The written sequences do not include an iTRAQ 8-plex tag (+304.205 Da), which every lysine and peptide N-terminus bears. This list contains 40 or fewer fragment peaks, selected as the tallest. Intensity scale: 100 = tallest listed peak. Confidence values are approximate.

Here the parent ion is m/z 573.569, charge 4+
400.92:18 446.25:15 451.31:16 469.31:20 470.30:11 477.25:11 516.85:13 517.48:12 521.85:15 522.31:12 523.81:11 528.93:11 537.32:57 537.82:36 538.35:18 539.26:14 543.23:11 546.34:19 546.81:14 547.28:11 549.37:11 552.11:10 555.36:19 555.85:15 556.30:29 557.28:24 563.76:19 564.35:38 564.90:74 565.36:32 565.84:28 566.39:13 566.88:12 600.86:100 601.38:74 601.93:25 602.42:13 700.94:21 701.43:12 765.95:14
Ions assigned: y1 +K 451.31, y8^2 600.86, b7^2 546.34, b7-H2O^2 537.32, y10^2 or b10^2 700.94
Best hit: ETNLESLPLVDTHSK
Estimated probability: 0.90
PTMs: only the fixed ones
Elemental formula: C86[13C]14H167N25[15N]2O33
Theoretical neutral mass: 2290.2630 Da
Bond coverage: 2 of 14
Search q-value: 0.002
Source protein: Vimentin (Vim, P31000)
Location: 425-439

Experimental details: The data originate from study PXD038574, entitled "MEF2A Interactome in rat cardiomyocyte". Species of origin: Rattus norvegicus. Cleaved with trypsin. Spectra were acquired by CID fragmentation; the instrument was Orbitrap Fusion. MS2 resolution: low (0.5 m/z tolerance).